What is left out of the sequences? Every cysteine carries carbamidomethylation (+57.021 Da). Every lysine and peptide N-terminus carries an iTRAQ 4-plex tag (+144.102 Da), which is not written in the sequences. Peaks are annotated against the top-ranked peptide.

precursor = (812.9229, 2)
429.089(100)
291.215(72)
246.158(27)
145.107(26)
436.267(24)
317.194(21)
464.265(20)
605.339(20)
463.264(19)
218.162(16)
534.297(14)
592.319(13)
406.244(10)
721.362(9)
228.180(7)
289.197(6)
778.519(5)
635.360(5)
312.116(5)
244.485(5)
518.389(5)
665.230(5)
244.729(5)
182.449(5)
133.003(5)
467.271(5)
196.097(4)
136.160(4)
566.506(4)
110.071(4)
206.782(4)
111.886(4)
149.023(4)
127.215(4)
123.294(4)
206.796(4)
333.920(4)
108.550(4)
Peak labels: 291.215 -> y1 | 406.244 -> y2 | 463.264 -> y3 | 534.297 -> y4 | 605.339 -> y5 | 246.158 -> b1 | 317.194 -> b2 | 464.265 -> b3 | 592.319 -> b4 | 721.362 -> b5 | 218.162 -> a1 | 289.197 -> a2 | 436.267 -> a3 | 145.107 -> intact tag
Rank 1: TAFQEALDAAGDK
Probability: 99%
Alternative assignments: none
Modified residues: only the fixed ones
Bond coverage: 10 of 12
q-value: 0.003
Organism: Homo sapiens
Neutral mass: 1623.831 Da
Order taken from the database: A6-D8

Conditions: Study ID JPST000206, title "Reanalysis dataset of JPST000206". Sample from Homo sapiens. Recorded for this sample: strain: HCT116; material: cells; extract: IMAC phosphopeptide enrichment; itraq mix: metastatic clone (116, 117) and non-metastatic parent clone (114, 115). enzyme=trypsin. Which instrument? LTQ Orbitrap Velos.